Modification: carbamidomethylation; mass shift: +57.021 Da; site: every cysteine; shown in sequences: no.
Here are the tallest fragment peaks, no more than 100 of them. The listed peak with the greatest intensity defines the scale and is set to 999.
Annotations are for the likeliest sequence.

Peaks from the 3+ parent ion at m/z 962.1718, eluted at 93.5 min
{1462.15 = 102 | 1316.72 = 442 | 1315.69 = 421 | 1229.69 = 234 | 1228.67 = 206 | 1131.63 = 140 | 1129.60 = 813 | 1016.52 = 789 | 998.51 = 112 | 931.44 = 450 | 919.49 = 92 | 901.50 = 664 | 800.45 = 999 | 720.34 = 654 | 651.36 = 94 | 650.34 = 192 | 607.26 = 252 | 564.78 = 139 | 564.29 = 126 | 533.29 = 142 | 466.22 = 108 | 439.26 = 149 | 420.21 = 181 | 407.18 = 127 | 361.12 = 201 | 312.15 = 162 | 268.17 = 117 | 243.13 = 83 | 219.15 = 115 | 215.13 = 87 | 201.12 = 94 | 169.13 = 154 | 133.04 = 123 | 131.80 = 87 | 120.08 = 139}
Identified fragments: 420.21 y4, 533.29 y5 +L, 800.45 y8 +PGI, 901.50 y9 +T, 1016.52 y10 +D, 1129.60 y11 +I, 1228.67 y12 +V, 1315.69 y13 +S, 407.18 b3 +FVC, 607.26 b5 +AQ(+0.98), 720.34 b6 +L, 931.44 b8 +PN, 998.51 y10-H2O, 219.15 a2, 201.12 int SI, 243.13 int Q(+0.98)L, 268.17 int PGI, 361.12 int CAQ(+0.98), 439.26 int PVLE, 120.08 imm(F), 133.04 imm(C(cam))
Hits:
1. FVCAQ(+0.98)LPNPVLESISVIDTPGILSGEK | good, 85%
Modified residues: deamidation on Q5
Error: -0.1 ppm
Matched intensity: 76%
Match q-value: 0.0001
From protein: EH domain-containing protein 3 (EHD3, Q9NZN3)
Protein positions: 136-162
Neutral mass: 2883.494 Da

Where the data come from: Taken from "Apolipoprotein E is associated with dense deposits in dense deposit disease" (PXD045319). This sample is of Homo sapiens origin. Experimental condition: material: laser-microdissected glomeruli (FFPE kidney biopsy). Digested with trypsin.